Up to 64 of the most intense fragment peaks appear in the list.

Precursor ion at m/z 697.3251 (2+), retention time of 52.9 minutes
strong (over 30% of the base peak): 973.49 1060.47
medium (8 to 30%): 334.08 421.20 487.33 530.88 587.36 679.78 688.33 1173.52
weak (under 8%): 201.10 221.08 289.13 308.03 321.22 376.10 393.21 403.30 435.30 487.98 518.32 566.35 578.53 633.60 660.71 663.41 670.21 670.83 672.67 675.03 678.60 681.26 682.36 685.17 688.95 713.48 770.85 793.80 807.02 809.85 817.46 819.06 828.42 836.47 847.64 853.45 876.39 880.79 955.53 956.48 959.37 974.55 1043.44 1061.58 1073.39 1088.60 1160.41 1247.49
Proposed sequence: GYISPYFMNSSK - 0.99
Formula: C64H92N14O19S
Calculated mass: 1392.6384 Da
Mass error: -2.0 ppm
Share of listed intensity explained: 84%
Fragment assignments: 321.22 -> y3 | 435.30 -> y4 | 566.35 -> y5 | 876.39 -> y7 | 973.49 -> y8 | 487.33 -> y8(2+) | 1060.47 -> y9 | 530.88 -> y9(2+) | 1173.52 -> y10 | 587.36 -> y10(2+) | 221.08 -> b2 | 334.08 -> b3 | 421.20 -> b4 | 518.32 -> b5 | 681.26 -> b6 | 828.42 -> b7 | 959.37 -> b8 | 1073.39 -> b9 | 1247.49 -> b11 | 956.48 -> y8-17 | 1043.44 -> y9-17 | 403.30 -> b4-18 | 393.21 -> a4 | 688.33 -> prec-18(2+) | 682.36 -> b6 isotope | 974.55 -> y8 isotope | 1061.58 -> y9 isotope

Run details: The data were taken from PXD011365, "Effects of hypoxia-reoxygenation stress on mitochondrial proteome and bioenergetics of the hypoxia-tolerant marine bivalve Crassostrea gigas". Organism: Magallana gigas. Recorded for this sample: material: gill mitochondria. Enzyme: trypsin. The fragmentation method was CID. Low-resolution MS/MS; allow 0.5 m/z on fragment masses.